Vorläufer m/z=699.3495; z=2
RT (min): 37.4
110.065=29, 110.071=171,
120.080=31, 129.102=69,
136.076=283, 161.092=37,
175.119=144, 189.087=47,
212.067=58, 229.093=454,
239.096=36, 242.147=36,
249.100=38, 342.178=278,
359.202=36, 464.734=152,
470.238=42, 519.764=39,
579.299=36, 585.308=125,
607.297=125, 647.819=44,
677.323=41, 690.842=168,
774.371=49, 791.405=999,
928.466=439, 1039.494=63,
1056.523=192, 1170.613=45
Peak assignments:
y1+ +R 175.119
y6+ 791.405
y7+ +H 928.466
y7++ 464.734
y8+ +Q 1056.523
y9++ +L 585.308
b2+ +NN 229.093
b3+ +L 342.178
b4+ +Q 470.238
b5+ +H 607.297
y5-NH3+ 677.323
y8-NH3+ 1039.494
y8-H2O++ 519.764
b2-NH3+ 212.067
a5+ 579.299
prec-NH3++ 690.842
Imm-H 110.071
Imm-Y 136.076
ID: NNLQHPNEYLR (confidence 0.50) / NNLQHPNEYIR (confidence 0.50)
Measured neutral mass: 1396.684 Da

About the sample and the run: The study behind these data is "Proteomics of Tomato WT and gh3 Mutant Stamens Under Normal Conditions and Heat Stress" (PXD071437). The biological source of the sample is Solanum lycopersicum. The sample: strain: Micro-Tom; material: stamens from 10 mm floral buds. The proteins were cleaved with trypsin. The measurements were made on Q Exactive.